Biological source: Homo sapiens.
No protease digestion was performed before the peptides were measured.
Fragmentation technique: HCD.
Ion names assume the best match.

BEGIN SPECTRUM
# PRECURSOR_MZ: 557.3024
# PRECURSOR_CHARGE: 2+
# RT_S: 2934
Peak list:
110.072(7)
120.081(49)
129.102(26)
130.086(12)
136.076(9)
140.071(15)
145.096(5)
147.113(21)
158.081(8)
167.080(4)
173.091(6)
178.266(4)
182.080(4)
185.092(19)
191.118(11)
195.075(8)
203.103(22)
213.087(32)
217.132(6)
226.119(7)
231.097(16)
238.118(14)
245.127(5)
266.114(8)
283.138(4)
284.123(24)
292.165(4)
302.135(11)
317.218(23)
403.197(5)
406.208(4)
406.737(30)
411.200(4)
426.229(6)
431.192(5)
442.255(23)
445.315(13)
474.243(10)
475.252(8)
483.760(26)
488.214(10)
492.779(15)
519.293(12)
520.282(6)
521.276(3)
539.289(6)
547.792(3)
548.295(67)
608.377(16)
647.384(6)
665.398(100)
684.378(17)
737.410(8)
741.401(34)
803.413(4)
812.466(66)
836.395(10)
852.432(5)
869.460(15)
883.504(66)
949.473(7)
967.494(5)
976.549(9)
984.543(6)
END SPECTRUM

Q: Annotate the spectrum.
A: 147.11 y1 | 317.22 y3 | 445.32 y4 | 608.38 y5 | 665.40 y6 | 812.47 y7 | 406.74 y7++ | 883.50 y8 | 442.26 y8++ | 984.54 y9 | 492.78 y9++ | 231.10 b2 | 302.14 b3 | 967.49 b9 | 129.10 y1-H2O | 130.09 y1-NH3 | 213.09 b2-H2O | 284.12 b3-H2O | 431.19 b4-H2O | 488.21 b5-H2O | 836.40 b8-H2O | 949.47 b9-H2O | 203.10 a2 | 548.30 prec-H2O++ | 145.10 int(TA-CO) | 173.09 int(TA) | 292.17 int(YK) | 406.21 int(GYKG) | 120.08 imm F | 136.08 imm Y

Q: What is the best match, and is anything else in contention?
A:
1. ETAFGYKGLK	99%

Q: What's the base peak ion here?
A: The identity of the m/z 665.398 peak is y6: the last 6 residues (GYKGLK), charge 1+.

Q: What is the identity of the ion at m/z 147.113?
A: The peak at m/z 147.113 comes from y1, that is, the last residue (K), charge 1+.

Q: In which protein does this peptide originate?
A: Histone acetyltransferase type B catalytic subunit (HAT1, O14929), residues 64 to 73.